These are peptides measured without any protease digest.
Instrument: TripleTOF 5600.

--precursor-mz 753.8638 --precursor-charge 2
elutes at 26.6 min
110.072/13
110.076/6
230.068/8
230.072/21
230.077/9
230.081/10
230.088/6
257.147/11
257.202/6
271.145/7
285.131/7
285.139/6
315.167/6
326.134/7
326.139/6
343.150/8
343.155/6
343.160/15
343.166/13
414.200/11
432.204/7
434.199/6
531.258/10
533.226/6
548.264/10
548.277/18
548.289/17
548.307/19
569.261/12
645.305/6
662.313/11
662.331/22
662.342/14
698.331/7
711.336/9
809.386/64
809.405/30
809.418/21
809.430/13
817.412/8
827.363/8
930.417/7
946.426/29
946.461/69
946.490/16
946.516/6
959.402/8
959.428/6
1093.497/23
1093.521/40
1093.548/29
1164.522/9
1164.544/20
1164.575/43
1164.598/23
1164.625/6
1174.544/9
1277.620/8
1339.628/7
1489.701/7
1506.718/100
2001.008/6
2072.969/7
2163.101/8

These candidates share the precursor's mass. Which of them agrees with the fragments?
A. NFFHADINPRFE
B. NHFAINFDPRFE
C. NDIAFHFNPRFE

Chosen: C (NDIAFHFNPRFE).

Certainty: 0.99
What each peak is: [(110.072, "imm. H"), (230.077, "b2"), (315.167, "a3"), (326.134, "b3-NH3"), (343.160, "b3"), (414.200, "b4"), (432.204, "int FHF"), (434.199, "y3-NH3"), (531.258, "y4-NH3"), (548.277, "y4"), (645.305, "y5-NH3"), (662.331, "y5"), (698.331, "b6"), (809.386, "y6"), (827.363, "b7-H2O"), (946.461, "y7"), (959.428, "b8"), (1093.521, "y8"), (1164.544, "y9"), (1277.620, "y10"), (1506.718, "parent")]